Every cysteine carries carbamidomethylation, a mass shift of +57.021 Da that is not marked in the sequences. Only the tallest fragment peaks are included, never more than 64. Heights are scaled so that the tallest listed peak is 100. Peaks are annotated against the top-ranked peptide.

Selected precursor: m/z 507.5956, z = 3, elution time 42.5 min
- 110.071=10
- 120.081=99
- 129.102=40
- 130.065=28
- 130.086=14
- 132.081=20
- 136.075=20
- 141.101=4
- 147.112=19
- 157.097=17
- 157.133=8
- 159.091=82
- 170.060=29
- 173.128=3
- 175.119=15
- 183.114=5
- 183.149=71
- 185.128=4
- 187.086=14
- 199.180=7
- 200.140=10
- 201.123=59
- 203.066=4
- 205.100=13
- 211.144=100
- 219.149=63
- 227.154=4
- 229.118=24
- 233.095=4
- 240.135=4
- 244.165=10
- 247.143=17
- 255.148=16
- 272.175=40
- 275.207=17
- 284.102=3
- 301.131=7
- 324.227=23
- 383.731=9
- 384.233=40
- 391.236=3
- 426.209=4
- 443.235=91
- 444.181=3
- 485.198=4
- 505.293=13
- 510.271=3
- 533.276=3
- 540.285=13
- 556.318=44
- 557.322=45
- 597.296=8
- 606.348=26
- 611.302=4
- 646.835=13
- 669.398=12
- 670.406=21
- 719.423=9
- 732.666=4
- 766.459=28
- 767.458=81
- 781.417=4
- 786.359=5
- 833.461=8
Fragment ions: 129.102 [y1-H2O], 130.086 [y1-NH3], 147.112 [y1], 159.091 [immonium W], 272.175 [a2], 275.207 [y2], 505.293 [y4], 510.271 [y8(2+)], 606.348 [y5], 611.302 [y10(2+)], 719.423 [y6], 833.461 [y7]
Best match: WISDWNLTTEKK, probability 0.99
Elemental formula: C70H105N17O21
Monoisotopic mass: 1519.7671 Da
Cleavages seen: 8 of 11
Source protein: Eukaryotic translation initiation factor 3 subunit M (EIF3M, Q7L2H7)
Precursor neutral mass: 1519.765 Da
Order not shown by the fragments: W1-I2, S3-D4, T9-E10

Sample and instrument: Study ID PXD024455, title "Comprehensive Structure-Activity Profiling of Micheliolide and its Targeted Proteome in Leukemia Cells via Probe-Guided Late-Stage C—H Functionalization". Species sampled: Homo sapiens. Experimental condition: strain: M9-ENL1; material: cell lysate; extract: neutravidin pull-down with biotinylated micheliolide probe. Cleaved with trypsin. Fragmentation: HCD; instrument: Q Exactive Plus.